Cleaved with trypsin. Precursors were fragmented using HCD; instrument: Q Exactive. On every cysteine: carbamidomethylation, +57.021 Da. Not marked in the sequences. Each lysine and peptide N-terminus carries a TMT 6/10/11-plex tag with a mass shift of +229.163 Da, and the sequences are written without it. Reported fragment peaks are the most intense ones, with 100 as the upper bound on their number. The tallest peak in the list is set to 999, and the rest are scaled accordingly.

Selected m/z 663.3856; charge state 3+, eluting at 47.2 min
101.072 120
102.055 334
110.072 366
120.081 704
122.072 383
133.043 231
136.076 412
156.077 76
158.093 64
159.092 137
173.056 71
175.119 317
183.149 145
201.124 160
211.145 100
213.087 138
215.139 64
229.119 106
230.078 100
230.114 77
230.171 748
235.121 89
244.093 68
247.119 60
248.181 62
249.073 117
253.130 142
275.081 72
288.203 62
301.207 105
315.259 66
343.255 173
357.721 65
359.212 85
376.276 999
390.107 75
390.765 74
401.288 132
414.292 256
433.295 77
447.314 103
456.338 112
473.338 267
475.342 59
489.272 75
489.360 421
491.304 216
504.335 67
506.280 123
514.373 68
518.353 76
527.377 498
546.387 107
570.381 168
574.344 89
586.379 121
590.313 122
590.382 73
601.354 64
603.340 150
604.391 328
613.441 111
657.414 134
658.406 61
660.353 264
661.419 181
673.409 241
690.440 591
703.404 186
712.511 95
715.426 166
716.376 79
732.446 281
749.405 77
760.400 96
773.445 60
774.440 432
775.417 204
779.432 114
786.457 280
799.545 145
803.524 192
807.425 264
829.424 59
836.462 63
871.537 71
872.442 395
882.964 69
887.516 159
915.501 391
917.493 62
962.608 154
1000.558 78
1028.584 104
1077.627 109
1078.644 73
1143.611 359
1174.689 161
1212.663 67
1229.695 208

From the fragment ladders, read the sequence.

The precursor, m/z 663.3856 with charge state 3+, has neutral mass 1987.135 Da.

y series, reading in from the C-terminus, initial value water plus a proton (19.018):
y1 376.276: +357.258 = K(+229.16)
y2 489.360: +113.084 = L/I
y3 604.391: +115.031 = D
y4 732.446: +128.055 = Q
Whole peptide (MH+) minus the last y ion: 1255.70 = a stretch of undetermined residues

b series read N-terminus first; origin at a proton (1.007):
b1 343.255: +342.248 = L/I with the terminal +229.16
b2 456.338: +113.083 = L/I
b3 570.381: +114.043 = N
b4 657.414: +87.033 = S
b5 786.457: +129.043 = E
b6 915.501: +129.044 = E
b7 1028.584: +113.083 = L/I
b8 1143.611: +115.027 = D

From b 1143.611, y 732.446 and the neutral mass: 113.09 = L/I

The match is ILNSEELDIQDLK (calculated mass 1987.124 Da). Caveat: nothing in these steps tells L from I.

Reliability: 99%
Annotated peaks: 101.07 is Q immonium, 102.06 is E immonium, 230.17 is intact tag, 315.26 is a1, 343.26 is b1, 357.72 is y4-H2O^2, 376.28 is y1, 456.34 is b2, 489.36 is y2, 570.38 is b3, 586.38 is y3-H2O, 604.39 is y3, 657.41 is b4, 715.43 is y4-NH3, 732.45 is y4, 786.46 is b5, 915.50 is b6, 1028.58 is b7, 1143.61 is b8